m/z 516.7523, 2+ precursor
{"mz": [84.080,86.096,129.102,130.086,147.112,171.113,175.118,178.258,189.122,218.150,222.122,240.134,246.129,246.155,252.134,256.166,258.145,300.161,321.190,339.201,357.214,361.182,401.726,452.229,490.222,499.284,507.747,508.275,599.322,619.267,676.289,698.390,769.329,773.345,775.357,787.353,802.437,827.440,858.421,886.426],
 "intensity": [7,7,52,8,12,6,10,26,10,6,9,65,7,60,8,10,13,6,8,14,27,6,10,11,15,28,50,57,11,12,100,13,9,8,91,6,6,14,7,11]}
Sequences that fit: {"EKVGEEDAR": "99%"}
Molecular formula: C41H69N13O18
Precursor error: +1.6 ppm
Share of listed intensity explained: 60%
Cleavages seen: 8 of 8
Peak labels: 175.118 is y1, 246.155 is y2, 361.182 is y3, 490.222 is y4, 619.267 is y5, 676.289 is y6, 775.357 is y7, 452.229 is y8++, 258.145 is b2, 357.214 is b3, 886.426 is y8-NH3, 240.134 is b2-H2O, 339.201 is b3-H2O, 769.329 is b7-H2O, 507.747 is parent-H2O++, 84.080 is imm K-NH3

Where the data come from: The sample: organism: Saccharomyces cerevisiae. Cleavage enzyme: trypsin. Fragmentation technique: HCD.